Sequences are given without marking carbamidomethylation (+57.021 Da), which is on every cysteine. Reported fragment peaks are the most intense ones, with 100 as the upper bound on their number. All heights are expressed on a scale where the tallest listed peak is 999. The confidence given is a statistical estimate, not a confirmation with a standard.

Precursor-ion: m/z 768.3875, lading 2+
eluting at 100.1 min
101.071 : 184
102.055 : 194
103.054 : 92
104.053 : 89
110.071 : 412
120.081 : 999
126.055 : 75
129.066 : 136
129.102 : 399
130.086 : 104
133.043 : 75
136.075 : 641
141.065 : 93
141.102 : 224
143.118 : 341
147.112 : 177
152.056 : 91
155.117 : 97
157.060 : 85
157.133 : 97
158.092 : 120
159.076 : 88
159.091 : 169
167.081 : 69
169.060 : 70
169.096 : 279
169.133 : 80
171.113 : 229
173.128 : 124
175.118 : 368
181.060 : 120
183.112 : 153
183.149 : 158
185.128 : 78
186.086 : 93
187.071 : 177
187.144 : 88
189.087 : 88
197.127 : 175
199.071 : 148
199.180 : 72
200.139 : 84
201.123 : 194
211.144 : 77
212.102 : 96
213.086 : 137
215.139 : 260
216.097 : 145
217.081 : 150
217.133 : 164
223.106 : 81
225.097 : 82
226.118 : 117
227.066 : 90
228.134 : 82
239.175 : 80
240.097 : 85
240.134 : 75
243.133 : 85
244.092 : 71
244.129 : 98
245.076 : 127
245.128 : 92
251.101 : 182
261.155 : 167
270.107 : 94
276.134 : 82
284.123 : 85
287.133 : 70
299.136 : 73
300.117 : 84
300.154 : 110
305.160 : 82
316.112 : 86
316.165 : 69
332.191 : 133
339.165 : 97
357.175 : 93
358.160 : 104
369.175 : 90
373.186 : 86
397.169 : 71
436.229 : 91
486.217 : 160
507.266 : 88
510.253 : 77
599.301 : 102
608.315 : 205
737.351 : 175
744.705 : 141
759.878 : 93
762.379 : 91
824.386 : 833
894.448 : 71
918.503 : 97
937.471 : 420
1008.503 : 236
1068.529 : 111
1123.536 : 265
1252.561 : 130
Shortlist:
* IGIEDAISETANFR	99%
PTMs: none
Formula: C66H106N18O24
Theoretical neutral mass: 1534.7627 Da
Explained intensity: 35%
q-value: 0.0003
Neutral mass: 1534.760 Da
Residues the ladder does not order: I1-G2, I3-E4, N12-F13
Assigned peaks: immonium E = 102.055, immonium F = 120.081, a2 = 143.118, y1-NH3 = 158.092, b2 = 171.113, y1 = 175.118, int. TAN = 287.133, int. GIE = 300.154, y2-NH3 = 305.160, int. EDA = 316.112, int. IED = 358.160, y3 = 436.229, y4 = 507.266, b5-H2O = 510.253, b6 = 599.301, y5 = 608.315, y6 = 737.351, p-NH3^2 = 759.878, y7 = 824.386, y8 = 937.471, y9 = 1008.503, y10 = 1123.536

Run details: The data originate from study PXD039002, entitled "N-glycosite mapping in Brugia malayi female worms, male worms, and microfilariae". Organism of origin: Brugia malayi. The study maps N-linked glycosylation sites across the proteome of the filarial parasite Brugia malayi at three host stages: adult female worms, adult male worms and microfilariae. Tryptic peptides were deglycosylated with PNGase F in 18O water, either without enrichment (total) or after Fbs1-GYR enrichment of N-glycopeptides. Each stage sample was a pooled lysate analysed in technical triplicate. Conditions of this sample: material: microfilariae; time: microfilariae; treatment: PNGase F deglycosylation in 18O water; extract: total tryptic peptides (no enrichment). Protein cleavage by trypsin. How were the spectra acquired? On Q Exactive, using HCD.